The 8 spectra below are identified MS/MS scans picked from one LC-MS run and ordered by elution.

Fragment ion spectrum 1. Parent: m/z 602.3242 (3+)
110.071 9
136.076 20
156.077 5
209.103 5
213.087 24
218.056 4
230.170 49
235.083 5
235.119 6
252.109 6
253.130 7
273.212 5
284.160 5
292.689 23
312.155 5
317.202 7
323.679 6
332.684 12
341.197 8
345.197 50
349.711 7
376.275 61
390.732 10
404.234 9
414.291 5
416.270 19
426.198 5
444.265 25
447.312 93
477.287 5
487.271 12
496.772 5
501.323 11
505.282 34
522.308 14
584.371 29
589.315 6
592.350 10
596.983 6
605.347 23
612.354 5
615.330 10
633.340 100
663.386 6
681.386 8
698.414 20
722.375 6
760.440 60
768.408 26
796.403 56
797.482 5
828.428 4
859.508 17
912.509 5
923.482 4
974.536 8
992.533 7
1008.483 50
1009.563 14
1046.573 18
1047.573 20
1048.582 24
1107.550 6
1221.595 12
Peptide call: (tmt)-SSTQYPDVNHAK(tmt), 99%
PTMs: a TMT 6/10/11-plex tag on the N-terminus and a TMT 6/10/11-plex tag on K12 | Precursor error: -0.7 ppm | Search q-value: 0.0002 | Protein: Malate dehydrogenase, cytoplasmic (Mdh1, P14152) | Location: 188-199 | Specificity: one end was not made by the enzyme | Residues the ladder does not order: none
Interpreted peaks: 633.340 -> b4+, 447.312 -> y2+, 376.275 -> y1+, 796.403 -> b5+, 1008.483 -> b7+, 230.170 -> tag ion, 505.282 -> b3+, 584.371 -> y3+, 768.408 -> a5+, 213.087 -> int(PD), 292.689 -> y3++, 605.347 -> a4+, 698.414 -> y4+, 136.076 -> imm(Y), 1009.563 -> y7+, 1221.595 -> b9+, 487.271 -> b3-H2O+, 390.732 -> y5-NH3++, 615.330 -> b4-H2O+, 404.234 -> b2+, 110.071 -> imm(H), 341.197 -> y4-NH3++, 681.386 -> y4-NH3+, 317.202 -> b1+, 349.711 -> y4++, 992.533 -> y7-NH3+, 1107.550 -> b8+, 252.109 -> int(NH), 312.155 -> int(PDV), 426.198 -> int(PDVN), 912.509 -> y6+, 209.103 -> int(HA), 477.287 -> a3+, 496.772 -> y7-NH3++, 797.482 -> y5+

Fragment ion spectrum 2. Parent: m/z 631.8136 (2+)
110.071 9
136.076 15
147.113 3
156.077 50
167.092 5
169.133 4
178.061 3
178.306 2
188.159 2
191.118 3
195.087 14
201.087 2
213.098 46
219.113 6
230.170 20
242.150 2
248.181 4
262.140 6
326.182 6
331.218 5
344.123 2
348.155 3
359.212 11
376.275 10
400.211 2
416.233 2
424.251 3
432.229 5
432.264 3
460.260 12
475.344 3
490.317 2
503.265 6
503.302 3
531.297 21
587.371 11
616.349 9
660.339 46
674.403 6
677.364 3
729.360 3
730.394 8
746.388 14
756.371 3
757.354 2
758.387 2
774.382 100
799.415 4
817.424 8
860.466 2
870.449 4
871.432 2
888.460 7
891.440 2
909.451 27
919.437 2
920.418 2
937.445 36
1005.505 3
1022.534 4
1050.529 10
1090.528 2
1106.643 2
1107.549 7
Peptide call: (tmt)-ETAENYLGH, 99%
PTMs: a TMT 6/10/11-plex tag on the N-terminus | Precursor error: -1.2 ppm | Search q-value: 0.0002 | Protein: Stress-70 protein, mitochondrial (Hspa9, P38647) | Location: 176-184 | Specificity: one end was not made by the enzyme | Residues the ladder does not order: none
Interpreted peaks: 774.382 -> b5+, 156.077 -> y1+, 213.098 -> y2+, 660.339 -> b4+, 937.445 -> b6+, 909.451 -> a6+, 531.297 -> b3+, 230.170 -> tag ion, 136.076 -> imm(Y), 746.388 -> a5+, 195.087 -> y2-H2O+, 460.260 -> b2+, 359.212 -> b1+, 1050.529 -> b7+, 110.071 -> imm(H), 1107.549 -> b8+, 326.182 -> y3+, 331.218 -> a1+, 1022.534 -> a7+, 503.302 -> a3+, 432.264 -> a2+, 756.371 -> b5-H2O+, 201.087 -> int(AE), 920.418 -> b6-NH3+, 919.437 -> b6-H2O+, 757.354 -> b5-NH3+, 1090.528 -> b8-NH3+

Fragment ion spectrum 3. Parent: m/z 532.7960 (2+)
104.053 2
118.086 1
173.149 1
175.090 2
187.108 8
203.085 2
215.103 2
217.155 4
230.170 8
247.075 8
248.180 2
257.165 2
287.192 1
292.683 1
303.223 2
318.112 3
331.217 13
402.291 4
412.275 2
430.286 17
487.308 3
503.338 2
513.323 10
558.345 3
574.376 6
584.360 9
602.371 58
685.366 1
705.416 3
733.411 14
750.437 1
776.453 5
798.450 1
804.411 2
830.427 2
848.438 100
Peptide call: (tmt)-TVTAMDVV, 99%
PTMs: a TMT 6/10/11-plex tag on the N-terminus | Precursor error: -1.1 ppm | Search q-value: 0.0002 | Specificity: one end was not made by the enzyme | Residues the ladder does not order: T3-A4
Interpreted peaks: 848.438 -> b6+, 602.371 -> b4+, 430.286 -> b2+, 733.411 -> b5+, 331.217 -> b1+, 513.323 -> b3-H2O+, 584.360 -> b4-H2O+, 187.108 -> int(DV-CO), 247.075 -> int(MD), 230.170 -> tag ion, 574.376 -> a4+, 217.155 -> y2+, 402.291 -> a2+, 318.112 -> int(AMD), 705.416 -> a5+, 830.427 -> b6-H2O+, 104.053 -> imm(M), 303.223 -> a1+, 215.103 -> int(DV), 203.085 -> int(AM), 503.338 -> a3+, 412.275 -> b2-H2O+, 175.090 -> int(AM-CO), 118.086 -> y1+

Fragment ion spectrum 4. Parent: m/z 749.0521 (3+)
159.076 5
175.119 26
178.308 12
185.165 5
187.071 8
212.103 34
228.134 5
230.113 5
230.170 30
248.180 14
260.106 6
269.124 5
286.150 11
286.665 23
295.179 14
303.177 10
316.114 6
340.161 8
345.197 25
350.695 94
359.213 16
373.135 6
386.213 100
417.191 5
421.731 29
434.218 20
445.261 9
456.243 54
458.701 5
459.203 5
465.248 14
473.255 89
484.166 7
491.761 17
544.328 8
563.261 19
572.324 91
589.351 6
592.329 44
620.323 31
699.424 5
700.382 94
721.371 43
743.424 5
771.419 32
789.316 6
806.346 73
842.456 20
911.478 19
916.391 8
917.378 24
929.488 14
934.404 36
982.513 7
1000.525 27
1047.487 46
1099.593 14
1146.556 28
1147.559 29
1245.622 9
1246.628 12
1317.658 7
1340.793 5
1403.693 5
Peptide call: (tmt)-N(deam)GAVQAASAVVLQGGEEMQR, 99%
PTMs: a TMT 6/10/11-plex tag on the N-terminus and deamidation on N1 | Precursor error: -1.2 ppm | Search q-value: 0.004 | Protein: Xaa-Pro dipeptidase (Pepd, Q11136) | Location: 37-56 | Residues the ladder does not order: G2-A3, G14-E16
Interpreted peaks: 700.382 -> b5+, 572.324 -> b4+, 473.255 -> b3+, 806.346 -> y7+, 1047.487 -> y9+, 934.404 -> y8+, 212.103 -> int(AAS-H2O), 771.419 -> b6+, 230.170 -> tag ion, 1147.559 -> y10+ isotope, 1146.556 -> y10+, 1000.525 -> b9+, 175.119 -> y1+, 345.197 -> b1+, 917.378 -> y8-NH3+, 842.456 -> b7+, 434.218 -> y3+, 563.261 -> y4+, 911.478 -> b8-H2O+, 1099.593 -> b10+, 929.488 -> b8+, 1246.628 -> y11+ isotope, 286.150 -> y2-NH3+, 303.177 -> y2+, 445.261 -> a3+, 1245.622 -> y11+, 544.328 -> a4+, 916.391 -> y8-H2O+, 187.071 -> int(GE), 982.513 -> b9-H2O+, 260.106 -> int(MQ), 789.316 -> y7-NH3+, 316.114 -> int(GEE), 373.135 -> int(GGEE), 1403.693 -> y13+, 228.134 -> int(VQ), 159.076 -> int(AS), 417.191 -> y3-NH3+, 743.424 -> a6+, 230.113 -> int(AAS), 459.203 -> y8-H2O++ isotope, 458.701 -> y8-H2O++

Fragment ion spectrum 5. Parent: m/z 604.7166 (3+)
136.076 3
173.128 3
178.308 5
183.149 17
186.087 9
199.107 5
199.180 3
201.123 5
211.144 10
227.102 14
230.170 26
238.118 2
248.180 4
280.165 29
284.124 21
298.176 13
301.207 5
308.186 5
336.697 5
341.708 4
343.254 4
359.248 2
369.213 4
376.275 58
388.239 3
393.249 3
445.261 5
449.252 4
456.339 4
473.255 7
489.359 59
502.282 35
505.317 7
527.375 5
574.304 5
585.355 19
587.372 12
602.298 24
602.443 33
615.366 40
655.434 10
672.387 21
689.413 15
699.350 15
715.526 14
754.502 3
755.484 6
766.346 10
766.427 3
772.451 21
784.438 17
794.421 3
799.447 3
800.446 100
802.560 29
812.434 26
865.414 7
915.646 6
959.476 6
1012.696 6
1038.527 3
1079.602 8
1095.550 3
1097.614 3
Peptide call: (tmt)-ASGGIGQPLSLLLK(tmt), 99%
PTMs: a TMT 6/10/11-plex tag on the N-terminus and a TMT 6/10/11-plex tag on K14 | Precursor error: -0.4 ppm | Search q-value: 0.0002 | Protein: Malate dehydrogenase, mitochondrial (Mdh2, P08249) | Location: 32-45 | Specificity: one end was not made by the enzyme | Residues the ladder does not order: none
Interpreted peaks: 800.446 -> b7+, 489.359 -> y2+, 376.275 -> y1+, 615.366 -> b5+, 502.282 -> b4+, 602.443 -> y3+, 280.165 -> int(PLS-H2O), 802.560 -> y5+, 230.170 -> tag ion, 772.451 -> a7+, 672.387 -> b6+, 183.149 -> int(PL-CO), 715.526 -> y4+, 298.176 -> int(PLS), 587.372 -> a5+, 211.144 -> int(PL), 186.087 -> int(GQ), 1079.602 -> b10-H2O+, 1012.696 -> y7+, 915.646 -> y6+, 201.123 -> int(LS), 445.261 -> b3+, 301.207 -> b1+, 388.239 -> b2+, 173.128 -> int(LS-CO), 1097.614 -> b10+, 359.248 -> y1-NH3+

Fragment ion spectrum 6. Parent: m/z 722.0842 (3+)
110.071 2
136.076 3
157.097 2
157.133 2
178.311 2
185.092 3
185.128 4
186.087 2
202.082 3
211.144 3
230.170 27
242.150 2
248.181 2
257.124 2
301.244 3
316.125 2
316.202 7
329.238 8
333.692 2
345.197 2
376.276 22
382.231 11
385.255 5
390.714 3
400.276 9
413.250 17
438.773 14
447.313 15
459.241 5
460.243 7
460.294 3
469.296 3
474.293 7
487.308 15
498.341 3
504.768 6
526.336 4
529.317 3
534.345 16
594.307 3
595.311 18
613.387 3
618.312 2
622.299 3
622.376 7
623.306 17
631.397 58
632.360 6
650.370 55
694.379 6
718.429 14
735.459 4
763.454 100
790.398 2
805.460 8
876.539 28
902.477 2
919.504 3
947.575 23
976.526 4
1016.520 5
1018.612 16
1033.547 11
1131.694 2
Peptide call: (tmt)-VASYLLAALGGNSSPSAK(tmt), 99%
PTMs: a TMT 6/10/11-plex tag on the N-terminus and a TMT 6/10/11-plex tag on K18 | Precursor error: +0.1 ppm | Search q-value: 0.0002 | Specificity: one end was not made by the enzyme | Residues the ladder does not order: none
Interpreted peaks: 763.454 -> b5+, 631.397 -> y4+, 650.370 -> b4+, 876.539 -> b6+, 230.170 -> tag ion, 947.575 -> b7+, 376.276 -> y1+, 1018.612 -> b8+, 534.345 -> y3+, 447.313 -> y2+, 487.308 -> b3+, 718.429 -> y5+, 1033.547 -> y9+, 400.276 -> b2+, 805.460 -> y6+, 329.238 -> b1+, 622.376 -> a4+, 316.202 -> y4++, 632.360 -> b4-H2O+, 1016.520 -> y9-NH3+, 976.526 -> y8+, 735.459 -> a5+, 185.128 -> int(LA), 919.504 -> y7+, 301.244 -> a1+, 469.296 -> b3-H2O+, 202.082 -> int(NS), 613.387 -> y4-H2O+, 136.076 -> imm(Y), 185.092 -> int(SP), 316.125 -> int(GGNS), 157.097 -> int(SP-CO), 157.133 -> int(LA-CO), 902.477 -> y7-NH3+, 242.150 -> int(ALG), 1131.694 -> b9+

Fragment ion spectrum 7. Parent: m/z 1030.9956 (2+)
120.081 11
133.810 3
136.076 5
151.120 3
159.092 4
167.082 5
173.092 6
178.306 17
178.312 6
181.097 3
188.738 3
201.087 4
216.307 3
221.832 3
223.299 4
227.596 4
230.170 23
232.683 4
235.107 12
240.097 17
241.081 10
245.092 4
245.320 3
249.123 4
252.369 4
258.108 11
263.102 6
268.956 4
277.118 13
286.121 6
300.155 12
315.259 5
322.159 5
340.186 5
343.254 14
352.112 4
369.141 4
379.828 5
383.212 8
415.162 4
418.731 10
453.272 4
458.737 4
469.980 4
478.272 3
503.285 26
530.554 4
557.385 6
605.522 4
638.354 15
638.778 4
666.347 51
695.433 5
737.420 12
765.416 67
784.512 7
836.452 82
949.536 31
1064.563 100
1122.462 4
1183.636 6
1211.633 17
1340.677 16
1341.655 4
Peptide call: (tmt)-LC(cam)YVALDFEQEMATAA, 99%
PTMs: a TMT 6/10/11-plex tag on the N-terminus and carbamidomethylation on C2 | Precursor error: -1.5 ppm | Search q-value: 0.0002 | Specificity: one end was not made by the enzyme | Residues the ladder does not order: Q10-A16
Interpreted peaks: 1064.563 -> b7+, 836.452 -> b5+, 765.416 -> b4+, 666.347 -> b3+, 949.536 -> b6+, 503.285 -> b2+, 230.170 -> tag ion, 240.097 -> int(EQ-H2O), 1211.633 -> b8+, 1340.677 -> b9+, 638.354 -> a3+, 343.254 -> b1+, 277.118 -> int(FE), 300.155 -> int(ALD), 235.107 -> int(DF-CO), 737.420 -> a4+, 120.081 -> imm(F), 258.108 -> int(EQ), 263.102 -> int(DF), 1183.636 -> a8+, 173.092 -> int(AT), 136.076 -> imm(Y), 315.259 -> a1+, 249.123 -> int(FE-CO)

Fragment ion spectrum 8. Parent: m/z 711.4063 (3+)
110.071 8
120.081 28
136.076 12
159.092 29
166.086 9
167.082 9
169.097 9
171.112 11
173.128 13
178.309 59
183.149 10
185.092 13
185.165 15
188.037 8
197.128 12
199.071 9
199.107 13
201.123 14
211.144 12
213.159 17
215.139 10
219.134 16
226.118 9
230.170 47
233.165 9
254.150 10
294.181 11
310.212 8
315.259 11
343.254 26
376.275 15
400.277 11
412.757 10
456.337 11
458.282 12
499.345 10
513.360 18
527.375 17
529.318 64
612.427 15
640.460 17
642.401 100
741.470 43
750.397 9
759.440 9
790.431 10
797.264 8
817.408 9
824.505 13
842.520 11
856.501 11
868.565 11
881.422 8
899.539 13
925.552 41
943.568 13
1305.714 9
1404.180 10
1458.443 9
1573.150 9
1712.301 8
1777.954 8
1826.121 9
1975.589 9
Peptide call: (tmt)-LGEIVTTIPTIGFNVETV, 90%
PTMs: a TMT 6/10/11-plex tag on the N-terminus | Precursor error: -0.4 ppm | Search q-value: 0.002 | Specificity: one end was not made by the enzyme | Residues the ladder does not order: I8-E16, T17-V18
Interpreted peaks: 642.401 -> b4+, 529.318 -> b3+, 230.170 -> tag ion, 741.470 -> b5+, 925.552 -> b7-H2O+, 120.081 -> imm(F), 343.254 -> b1+, 219.134 -> y2+, 201.123 -> y2-H2O+, 824.505 -> b6-H2O+, 943.568 -> b7+, 315.259 -> a1+, 400.277 -> b2+, 842.520 -> b6+

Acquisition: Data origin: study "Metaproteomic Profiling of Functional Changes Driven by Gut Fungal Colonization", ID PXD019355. The sample was taken from Mus musculus. Gnotobiotic mice were colonized with a bacterial consortium, a fungal consortium, both, or kept germ-free to study how gut fungi change the host proteome. Jejunal tissue was analysed with TMT 6-plex labelling, with several samples mixed in each run. Cleavage enzyme: trypsin. Run on Orbitrap Fusion Lumos, fragmented with HCD.